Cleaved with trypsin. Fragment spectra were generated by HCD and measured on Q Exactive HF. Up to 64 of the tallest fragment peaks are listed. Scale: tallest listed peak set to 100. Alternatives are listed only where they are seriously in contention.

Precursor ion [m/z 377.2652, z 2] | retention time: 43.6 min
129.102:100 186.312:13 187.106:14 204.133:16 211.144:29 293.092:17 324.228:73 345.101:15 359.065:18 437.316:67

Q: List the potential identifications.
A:
* LPILLGK (90%)

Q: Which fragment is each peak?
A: 204.133 -> y2; 211.144 -> b2; 324.228 -> b3; 437.316 -> b4; 129.102 -> y1-H2O; 187.106 -> y2-NH3

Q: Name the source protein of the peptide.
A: 5'-nucleotidase domain-containing protein 4 (NT5DC4, Q86YG4), residues 201 to 207.

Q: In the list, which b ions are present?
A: b2, b3 and b4.

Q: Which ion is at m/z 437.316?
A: m/z 437.316 is assigned as b4, that is, the first 4 residues (LPIL), charge 1+.

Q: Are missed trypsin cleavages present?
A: Zero.